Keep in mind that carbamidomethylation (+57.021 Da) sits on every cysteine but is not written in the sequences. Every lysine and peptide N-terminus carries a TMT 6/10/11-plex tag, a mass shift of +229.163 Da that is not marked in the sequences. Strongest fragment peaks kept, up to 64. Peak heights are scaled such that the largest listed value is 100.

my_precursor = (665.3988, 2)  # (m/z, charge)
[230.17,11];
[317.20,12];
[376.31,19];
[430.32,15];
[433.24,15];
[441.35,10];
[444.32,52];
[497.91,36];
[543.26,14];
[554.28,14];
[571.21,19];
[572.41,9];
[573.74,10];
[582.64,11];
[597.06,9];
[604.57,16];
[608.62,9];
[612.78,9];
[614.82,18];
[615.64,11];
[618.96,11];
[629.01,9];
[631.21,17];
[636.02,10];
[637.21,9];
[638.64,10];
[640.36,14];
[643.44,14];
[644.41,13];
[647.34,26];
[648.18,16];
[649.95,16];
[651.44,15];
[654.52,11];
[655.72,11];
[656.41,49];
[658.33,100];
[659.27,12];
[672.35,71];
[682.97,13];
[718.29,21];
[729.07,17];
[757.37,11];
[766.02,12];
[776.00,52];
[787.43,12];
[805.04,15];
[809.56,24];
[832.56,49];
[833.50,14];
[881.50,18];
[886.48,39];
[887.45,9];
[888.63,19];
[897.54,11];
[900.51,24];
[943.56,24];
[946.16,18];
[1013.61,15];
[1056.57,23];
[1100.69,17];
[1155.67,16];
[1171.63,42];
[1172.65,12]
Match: SIIDVEGIVR (prob. 99%)
Modified residues: only the fixed ones | Mass error: -2.7 ppm | Matched intensity: 40% | Bonds covered: 9 of 9 | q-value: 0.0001 | From protein: Aspartate--tRNA ligase, cytoplasmic (Dars1, P15178) | Position in protein: 112-121 | Taxon: Rattus norvegicus | Specificity: one end was not made by the enzyme | Order not shown by the fragments: none
Fragment ions: 317.20 [b1]; 430.32 [b2]; 444.32 [y4]; 543.26 [b3]; 640.36 [b4-H2O]; 656.41 [precursor-H2O++]; 658.33 [b4]; 659.27 [b4 iso1]; 672.35 [y6]; 757.37 [b5]; 787.43 [y7]; 886.48 [b6]; 887.45 [b6 iso1]; 900.51 [y8]; 943.56 [b7]; 1013.61 [y9]; 1056.57 [b8]; 1155.67 [b9]

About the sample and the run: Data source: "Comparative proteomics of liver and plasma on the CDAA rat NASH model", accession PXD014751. Sample from Rattus norvegicus. Conditions of this sample: strain: Han Wistar (RjHan:WI); time: 12 weeks on diet; diet: CDAA and CSAA animals mixed in one TMT plex. Proteins were proteolysed with trypsin. Instrument: Orbitrap Fusion Lumos, CID. Fragment tolerance: 0.5 m/z.